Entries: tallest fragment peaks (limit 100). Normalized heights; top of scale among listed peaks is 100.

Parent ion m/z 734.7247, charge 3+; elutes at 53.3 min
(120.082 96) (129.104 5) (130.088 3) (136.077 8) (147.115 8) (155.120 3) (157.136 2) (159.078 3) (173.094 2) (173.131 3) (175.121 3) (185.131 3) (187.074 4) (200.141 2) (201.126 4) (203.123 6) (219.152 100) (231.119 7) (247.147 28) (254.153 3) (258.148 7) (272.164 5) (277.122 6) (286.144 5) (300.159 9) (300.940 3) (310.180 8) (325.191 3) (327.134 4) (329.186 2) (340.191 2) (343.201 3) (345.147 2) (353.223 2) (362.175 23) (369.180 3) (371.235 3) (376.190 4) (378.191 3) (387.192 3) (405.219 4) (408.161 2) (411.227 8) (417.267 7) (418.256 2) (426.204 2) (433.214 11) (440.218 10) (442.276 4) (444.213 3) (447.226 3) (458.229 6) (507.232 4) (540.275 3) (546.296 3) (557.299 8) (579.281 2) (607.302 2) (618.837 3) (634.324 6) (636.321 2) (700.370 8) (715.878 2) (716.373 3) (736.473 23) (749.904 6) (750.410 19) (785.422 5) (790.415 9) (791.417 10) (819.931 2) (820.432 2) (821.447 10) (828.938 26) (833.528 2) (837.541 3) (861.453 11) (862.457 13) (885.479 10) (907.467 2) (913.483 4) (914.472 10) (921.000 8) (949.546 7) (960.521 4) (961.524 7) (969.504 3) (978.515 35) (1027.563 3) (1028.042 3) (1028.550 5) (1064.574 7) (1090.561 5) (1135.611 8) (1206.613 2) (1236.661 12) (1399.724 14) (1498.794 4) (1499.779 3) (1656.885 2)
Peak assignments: y1 +K 147.12, y2 +Y 310.18, y3 +T 411.23, y4 +E 540.28, y6 +PL 750.41, y7 +A 821.45, y8 +K 949.55, y9 +D 1064.57, y10 +A 1135.61, y11 +T 1236.66, y11++ 618.84, y12 +Y 1399.72, y12++ 700.37, y13 +V 1498.79, y13++ 749.90, y14++ +A 785.42, y15 +S 1656.89, y15++ 828.94, y16++ +I 885.48, y17++ +A 921.00, y18++ +D 978.52, y19++ +V 1028.04, b2 +FV 247.15, b3 +D 362.18, b4 +A 433.21, b5 +I 546.30, y1-H2O 129.10, y1-NH3 130.09, y15-H2O++ 819.93, y15-NH3++ 820.43, y18-H2O++ 969.50, a2 219.15, a4 405.22, internal-AI-CO 157.14, internal-SA 159.08, internal-TA 173.09, internal-IS-CO 173.13, internal-AI 185.13, internal-DA 187.07, internal-KA 200.14, internal-IS 201.13, internal-AIS-H2O 254.15, internal-SAV 258.15, internal-AIS 272.16, internal-VDA 286.14, internal-DAI 300.16, internal-PLE 340.19, internal-AISA 343.20, internal-ISAV 371.24, internal-DAIS 387.19, Imm-F 120.08, Imm-Y 136.08, y19++ iso1 1028.55
Suggested sequence: FVDAISAVYTADKAPLETYK (99%)
Calculated monoisotopic mass: 2201.1256 Da; Cleavages seen: 18 of 19; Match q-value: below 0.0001
Probable co-eluting peptide: VMFEVAGVSEATAR (2+, m/z 733.88): y1 175.12, b2 231.12, b3 378.19, b4 507.23, y6 634.32, y8 790.42, y9 861.45, y10 960.52

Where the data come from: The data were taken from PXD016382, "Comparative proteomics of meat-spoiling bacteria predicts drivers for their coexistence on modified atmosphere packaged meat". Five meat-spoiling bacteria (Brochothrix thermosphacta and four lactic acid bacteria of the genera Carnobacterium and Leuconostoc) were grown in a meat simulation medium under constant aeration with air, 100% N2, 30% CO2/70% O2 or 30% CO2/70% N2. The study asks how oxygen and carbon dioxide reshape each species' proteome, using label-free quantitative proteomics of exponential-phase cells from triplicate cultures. The sample: material: bacterial cells; medium: meat simulation medium; time: exponential growth phase. The peptides come from proteins digested with trypsin. Instrument used: Q Exactive HF-X. Fragmentation used: HCD.